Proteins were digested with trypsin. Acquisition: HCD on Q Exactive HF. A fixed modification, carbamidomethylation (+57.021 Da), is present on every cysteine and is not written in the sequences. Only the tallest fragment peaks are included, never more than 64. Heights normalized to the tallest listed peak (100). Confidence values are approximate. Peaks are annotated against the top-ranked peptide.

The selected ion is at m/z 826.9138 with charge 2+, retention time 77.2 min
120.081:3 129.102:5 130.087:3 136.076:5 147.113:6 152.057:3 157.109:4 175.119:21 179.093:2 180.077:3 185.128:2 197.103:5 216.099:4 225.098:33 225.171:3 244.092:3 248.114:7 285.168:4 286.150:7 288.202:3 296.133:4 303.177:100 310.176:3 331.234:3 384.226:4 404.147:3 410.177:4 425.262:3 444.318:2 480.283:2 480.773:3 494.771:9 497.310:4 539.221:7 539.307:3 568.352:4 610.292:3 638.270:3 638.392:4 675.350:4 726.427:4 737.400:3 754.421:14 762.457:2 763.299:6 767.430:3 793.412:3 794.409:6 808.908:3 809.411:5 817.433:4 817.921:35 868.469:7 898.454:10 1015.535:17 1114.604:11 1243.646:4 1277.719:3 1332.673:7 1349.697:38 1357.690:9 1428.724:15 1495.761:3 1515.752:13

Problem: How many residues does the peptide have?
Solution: Number of residues: 14.

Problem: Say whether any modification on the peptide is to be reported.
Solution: No reportable modification.

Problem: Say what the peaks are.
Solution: 120.081 Imm-F, 157.109 y_1-H2O, 175.119 y_1, 197.103 a_2, 225.098 b_2, 288.202 y_2, 296.133 b_3, 410.177 b_4, 425.262 y_3, 539.221 b_5, 539.307 y_4, 868.469 y_7, 1015.535 y_8, 1114.604 y_9, 1243.646 y_10, 1357.690 y_11, 1428.724 y_12, 1515.752 y_13

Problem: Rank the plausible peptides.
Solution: HSANEVFTEVNHLR
ID confidence: very strong, 99%

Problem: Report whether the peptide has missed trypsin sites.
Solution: Zero missed sites.